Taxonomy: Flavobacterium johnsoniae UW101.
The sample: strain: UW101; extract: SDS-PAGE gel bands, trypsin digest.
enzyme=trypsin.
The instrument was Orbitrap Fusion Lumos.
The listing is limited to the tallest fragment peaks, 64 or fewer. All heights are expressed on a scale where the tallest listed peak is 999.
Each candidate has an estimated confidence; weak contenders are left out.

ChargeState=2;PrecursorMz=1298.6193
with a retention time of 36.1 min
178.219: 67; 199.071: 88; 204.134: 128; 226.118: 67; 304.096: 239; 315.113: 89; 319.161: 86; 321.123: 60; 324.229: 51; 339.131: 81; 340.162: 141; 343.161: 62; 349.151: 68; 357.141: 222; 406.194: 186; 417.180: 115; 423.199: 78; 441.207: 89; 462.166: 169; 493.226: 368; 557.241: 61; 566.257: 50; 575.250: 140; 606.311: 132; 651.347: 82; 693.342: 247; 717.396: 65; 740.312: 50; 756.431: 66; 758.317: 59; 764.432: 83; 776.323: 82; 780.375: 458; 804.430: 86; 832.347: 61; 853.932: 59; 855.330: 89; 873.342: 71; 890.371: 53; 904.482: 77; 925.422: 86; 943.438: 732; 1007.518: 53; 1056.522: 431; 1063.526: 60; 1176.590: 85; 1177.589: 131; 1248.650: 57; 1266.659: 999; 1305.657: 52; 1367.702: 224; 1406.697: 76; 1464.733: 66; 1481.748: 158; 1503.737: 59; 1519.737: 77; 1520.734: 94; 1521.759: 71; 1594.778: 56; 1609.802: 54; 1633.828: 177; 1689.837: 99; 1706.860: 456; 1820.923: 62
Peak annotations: 204.134: y2+; 226.118: int PQ; 304.096: int C[+71.0371]E; 315.113: b3-H2O+; 319.161: y3+; 324.229: int PII; 340.162: int NPQ; 406.194: y4+; 417.180: int C[+71.0371]EI; 441.207: int PQNT; 462.166: b4+; 493.226: y5+; 557.241: b5-H2O+; 575.250: b5+; 606.311: y6+; 651.347: int PQNTPI; 693.342: y7+; 758.317: b7-H2O+; 776.323: b7+; 780.375: y8+; 853.932: y16++; 873.342: b8-NH3+; 890.371: b8+; 925.422: y9-H2O+; 943.438: y9+; 1056.522: y10+; 1248.650: y12-H2O+; 1266.659: y12+; 1367.702: y13+; 1464.733: y14-NH3+; 1481.748: y14+; 1609.802: y15+; 1689.837: y16-NH3+; 1706.860: y16+
Top candidate: GTC[+71.0371]EINSNPQNTPIIYSSLSSDGK (moderate, 70%); else none of these (very low, 30%)